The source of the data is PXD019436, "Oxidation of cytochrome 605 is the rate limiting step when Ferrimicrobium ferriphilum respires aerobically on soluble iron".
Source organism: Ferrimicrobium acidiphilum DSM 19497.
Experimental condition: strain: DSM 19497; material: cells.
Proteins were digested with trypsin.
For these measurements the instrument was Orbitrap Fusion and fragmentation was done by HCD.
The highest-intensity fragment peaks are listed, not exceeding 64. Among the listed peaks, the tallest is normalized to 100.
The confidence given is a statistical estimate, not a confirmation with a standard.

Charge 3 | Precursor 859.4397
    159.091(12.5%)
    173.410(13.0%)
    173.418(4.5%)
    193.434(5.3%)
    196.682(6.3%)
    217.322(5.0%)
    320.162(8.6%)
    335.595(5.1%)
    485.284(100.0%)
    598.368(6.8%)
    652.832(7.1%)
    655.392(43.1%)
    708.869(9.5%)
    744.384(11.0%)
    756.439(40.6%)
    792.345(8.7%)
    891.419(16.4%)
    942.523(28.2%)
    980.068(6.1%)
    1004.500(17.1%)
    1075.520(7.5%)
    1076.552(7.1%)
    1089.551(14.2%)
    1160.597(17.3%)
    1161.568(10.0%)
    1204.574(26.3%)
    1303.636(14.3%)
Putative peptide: YGVVDEEVIAEVLAM(+15.99)WTGIPVNR - 0.99
Modifications: oxidation on M15
Elemental formula: C116H182N28O36S
Bonds covered: 14 of 22
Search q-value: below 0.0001
Precursor neutral mass: 2575.297 Da
Peak assignments:
y4	485.284
y5 +I	598.368
y6 +G	655.392
y7 +T	756.439
y8 +W	942.523
y9 +M(+15.99)	1089.551
y10 +A	1160.597
b3 +YGV	320.162
b7	792.345
b8 +V	891.419
b9 +I	1004.500
b10 +A	1075.520
b11 +E	1204.574
b12 +V	1303.636
immonium W	159.091